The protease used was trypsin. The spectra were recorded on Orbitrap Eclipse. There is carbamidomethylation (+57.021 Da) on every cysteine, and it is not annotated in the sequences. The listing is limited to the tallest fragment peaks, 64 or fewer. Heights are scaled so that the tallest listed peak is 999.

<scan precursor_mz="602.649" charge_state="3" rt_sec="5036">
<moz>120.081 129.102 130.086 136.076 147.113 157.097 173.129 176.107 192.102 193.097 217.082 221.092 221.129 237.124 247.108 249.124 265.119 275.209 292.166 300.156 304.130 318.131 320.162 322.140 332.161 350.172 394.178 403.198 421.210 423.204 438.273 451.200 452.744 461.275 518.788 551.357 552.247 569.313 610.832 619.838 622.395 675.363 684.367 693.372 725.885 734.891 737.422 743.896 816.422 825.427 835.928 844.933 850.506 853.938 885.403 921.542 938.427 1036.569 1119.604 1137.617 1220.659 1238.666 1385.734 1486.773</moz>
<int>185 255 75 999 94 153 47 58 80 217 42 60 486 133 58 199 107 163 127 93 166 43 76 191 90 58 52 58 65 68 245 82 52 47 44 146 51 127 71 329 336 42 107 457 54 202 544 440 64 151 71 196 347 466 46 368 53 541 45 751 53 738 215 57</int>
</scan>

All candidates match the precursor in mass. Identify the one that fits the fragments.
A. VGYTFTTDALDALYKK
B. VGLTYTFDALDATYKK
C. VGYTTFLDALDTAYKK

A, peptide VGYTFTTDALDALYKK. How many b and y ions does each candidate match? 25 for A, 6 for B and 14 for C.

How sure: near certain
Peaks accounted for: 136.076 = imm. Y; 1137.617 = y10; 1238.666 = y11; 737.422 = y6; 1036.569 = y9; 221.129 = internal TF-CO; 853.938 = y15++; 693.372 = y12++; 743.896 = y13++; 921.542 = y8; 850.506 = y7; 622.395 = y5; 619.838 = y11++; 129.102 = a2; 438.273 = y3; 193.097 = internal GY-CO; 1385.734 = y12; 734.891 = y13-H2O++; 249.124 = internal TF; 844.933 = y15-H2O++; 322.140 = internal GYT; 120.081 = imm. F; 304.130 = internal GYT-H2O; 275.209 = y2; 157.097 = b2; 825.427 = y14++; 551.357 = y4; 237.124 = internal YT-CO; 292.166 = a3; 569.313 = y10++; 684.367 = y12-H2O++; 265.119 = internal YT; 147.113 = y1; 300.156 = internal DAL; 332.161 = internal TFT-H2O; 320.162 = b3; 130.086 = y1-NH3; 610.832 = y11-H2O++; 421.210 = b4; 816.422 = y14-H2O++; 221.092 = internal GY; 350.172 = internal TFT; 247.108 = internal YT-H2O; 403.198 = b4-H2O; 1486.773 = y13; 1220.659 = y11-H2O; 938.427 = b9-H2O; 461.275 = y8++; 885.403 = b8; 1119.604 = y10-H2O; 518.788 = y9++; 318.131 = internal TTD; 217.082 = internal TD